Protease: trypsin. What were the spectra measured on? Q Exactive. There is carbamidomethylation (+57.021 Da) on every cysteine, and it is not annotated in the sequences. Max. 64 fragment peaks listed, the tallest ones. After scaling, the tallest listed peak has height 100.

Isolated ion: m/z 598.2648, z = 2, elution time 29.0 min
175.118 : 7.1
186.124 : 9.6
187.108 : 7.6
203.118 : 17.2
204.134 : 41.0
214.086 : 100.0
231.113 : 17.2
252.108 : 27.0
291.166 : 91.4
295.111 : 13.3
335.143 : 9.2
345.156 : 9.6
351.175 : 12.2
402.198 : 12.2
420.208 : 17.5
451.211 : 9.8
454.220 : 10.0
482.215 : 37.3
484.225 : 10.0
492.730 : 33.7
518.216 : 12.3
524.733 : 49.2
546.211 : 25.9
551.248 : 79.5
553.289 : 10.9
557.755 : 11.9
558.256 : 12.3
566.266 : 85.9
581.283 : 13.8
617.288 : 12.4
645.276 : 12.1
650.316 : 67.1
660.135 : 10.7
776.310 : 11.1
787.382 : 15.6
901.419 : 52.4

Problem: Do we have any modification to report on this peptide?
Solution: Yes (oxidation on M2).

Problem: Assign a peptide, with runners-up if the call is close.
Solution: FM(+15.99)NHVMESGK (99%)

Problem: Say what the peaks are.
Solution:
mz,ion
204.134,y2 +GK
291.166,y3 +S
420.208,y4 +E
551.248,y5 +M
650.316,y6 +V
787.382,y7 +H
901.419,y8 +N
451.211,y8++
524.733,y9++ +M(+15.99)
295.111,b2 +FM(+15.99)
546.211,b4 +NH
645.276,b5 +V
186.124,y2-H2O
187.108,y2-NH3
402.198,y4-H2O
492.730,y9-CH4SO++
231.113,b2-CH4SO
345.156,b3-CH4SO
482.215,b4-CH4SO
581.283,b5-CH4SO
518.216,a4
617.288,a5
566.266,precursor-CH4SO++
252.108,internal NH
351.175,internal NHV

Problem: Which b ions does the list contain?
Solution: b2, b4 and b5.

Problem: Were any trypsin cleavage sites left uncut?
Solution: No missed sites.

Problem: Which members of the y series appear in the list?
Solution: y2, y3, y4, y5, y6, y7, y8 and y9.

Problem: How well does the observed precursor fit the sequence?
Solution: The calculated m/z comes out at 598.2654, for an error of -0.9 ppm.